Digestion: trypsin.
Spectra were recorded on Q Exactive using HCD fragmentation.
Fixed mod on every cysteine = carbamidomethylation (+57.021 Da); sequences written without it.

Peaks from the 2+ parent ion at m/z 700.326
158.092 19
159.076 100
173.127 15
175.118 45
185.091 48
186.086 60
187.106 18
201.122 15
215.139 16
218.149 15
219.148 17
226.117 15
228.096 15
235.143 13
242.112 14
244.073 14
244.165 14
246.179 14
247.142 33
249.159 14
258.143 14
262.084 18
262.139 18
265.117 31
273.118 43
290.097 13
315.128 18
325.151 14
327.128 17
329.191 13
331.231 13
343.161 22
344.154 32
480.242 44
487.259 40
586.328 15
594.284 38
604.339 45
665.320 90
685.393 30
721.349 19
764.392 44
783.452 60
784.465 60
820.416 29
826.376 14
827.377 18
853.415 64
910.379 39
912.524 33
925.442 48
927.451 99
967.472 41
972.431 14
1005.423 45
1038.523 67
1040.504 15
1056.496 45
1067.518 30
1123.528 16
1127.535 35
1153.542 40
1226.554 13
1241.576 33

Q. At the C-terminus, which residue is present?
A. Lysine, symbol K.

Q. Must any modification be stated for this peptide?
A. None to report.

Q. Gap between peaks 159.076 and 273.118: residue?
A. Gap: 114.042 | Match: asparagine (N) | Residue mass: 114.043

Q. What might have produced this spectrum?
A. {"SANAEYVANFADK": "99%"}

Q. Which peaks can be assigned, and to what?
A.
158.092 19 ?
159.076 100 b2
173.127 15 ?
175.118 45 ?
185.091 48 ?
186.086 60 ?
187.106 18 ?
201.122 15 ?
215.139 16 ?
218.149 15 ?
219.148 17 ?
226.117 15 ?
228.096 15 ?
235.143 13 ?
242.112 14 ?
244.073 14 ?
244.165 14 ?
246.179 14 ?
247.142 33 ?
249.159 14 ?
258.143 14 ?
262.084 18 ?
262.139 18 y2
265.117 31 ?
273.118 43 b3
290.097 13 ?
315.128 18 internal NAE
325.151 14 ?
327.128 17 b4-NH3
329.191 13 ?
331.231 13 ?
343.161 22 ?
344.154 32 b4
480.242 44 y4
487.259 40 ?
586.328 15 ?
594.284 38 y5
604.339 45 ?
665.320 90 y6
685.393 30 ?
721.349 19 ?
764.392 44 y7
783.452 60 ?
784.465 60 ?
820.416 29 ?
826.376 14 ?
827.377 18 ?
853.415 64 ?
910.379 39 ?
912.524 33 ?
925.442 48 ?
927.451 99 y8
967.472 41 ?
972.431 14 ?
1005.423 45 ?
1038.523 67 ?
1040.504 15 ?
1056.496 45 y9
1067.518 30 ?
1123.528 16 ?
1127.535 35 y10
1153.542 40 ?
1226.554 13 ?
1241.576 33 y11

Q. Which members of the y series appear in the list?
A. y2, y4, y5, y6, y7, y8, y9, y10 and y11.

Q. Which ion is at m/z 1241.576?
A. Peak m/z 1241.576 -> y11: the last 11 residues (NAEYVANFADK), charge 1+.

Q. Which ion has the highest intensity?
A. The ion at m/z 159.076 is b2, corresponding to the first 2 residues (SA), charge 1+.